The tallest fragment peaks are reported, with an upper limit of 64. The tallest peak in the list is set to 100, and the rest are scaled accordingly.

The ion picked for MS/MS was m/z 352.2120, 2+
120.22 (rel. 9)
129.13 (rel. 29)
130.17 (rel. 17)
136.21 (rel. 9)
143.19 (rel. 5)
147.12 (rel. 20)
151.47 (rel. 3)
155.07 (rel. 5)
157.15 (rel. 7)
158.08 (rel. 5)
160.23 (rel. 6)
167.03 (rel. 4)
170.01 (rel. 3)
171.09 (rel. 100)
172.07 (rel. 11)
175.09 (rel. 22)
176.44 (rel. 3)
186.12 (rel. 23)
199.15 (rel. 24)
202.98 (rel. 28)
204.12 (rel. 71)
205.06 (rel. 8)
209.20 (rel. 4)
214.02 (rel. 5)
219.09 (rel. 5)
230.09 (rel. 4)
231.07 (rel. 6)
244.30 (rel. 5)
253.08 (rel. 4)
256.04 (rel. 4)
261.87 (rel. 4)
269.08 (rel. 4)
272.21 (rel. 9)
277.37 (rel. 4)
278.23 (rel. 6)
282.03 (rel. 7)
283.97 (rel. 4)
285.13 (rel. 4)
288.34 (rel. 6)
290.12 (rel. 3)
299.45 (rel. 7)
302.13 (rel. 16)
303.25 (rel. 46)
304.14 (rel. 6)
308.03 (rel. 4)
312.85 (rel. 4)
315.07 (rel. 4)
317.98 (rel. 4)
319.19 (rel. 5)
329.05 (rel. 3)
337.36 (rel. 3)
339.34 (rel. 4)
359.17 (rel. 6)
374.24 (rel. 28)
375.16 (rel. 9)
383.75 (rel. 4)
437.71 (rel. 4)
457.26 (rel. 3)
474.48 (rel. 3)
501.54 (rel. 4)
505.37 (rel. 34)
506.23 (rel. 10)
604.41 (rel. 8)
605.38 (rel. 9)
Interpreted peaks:
- y1-H2O, 129.13
- y1, 147.12
- a2, 171.09
- y2-H2O, 186.12
- b2, 199.15
- y2, 204.12
- a3, 302.13
- y3, 303.25
- y4, 374.24
- y4+i, 375.16
- y5, 505.37
- y5+i, 506.23
- y6, 604.41
Peptide matches:
#1 VVMAVGK (near certain, 99%)
Formula: C31H58N8O8S
Calculated mass: 702.4098 Da
Bond coverage: 6 of 6
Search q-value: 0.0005
Neutral mass: 702.409 Da
Stretches of unproven order: none

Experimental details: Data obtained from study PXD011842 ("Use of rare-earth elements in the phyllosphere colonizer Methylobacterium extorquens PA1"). The sample was sourced from Methylorubrum extorquens PA1. Digestion enzyme: trypsin. Run on Orbitrap Fusion, fragmented with HCD. Fragment masses are of low resolution, good to about 0.5 m/z.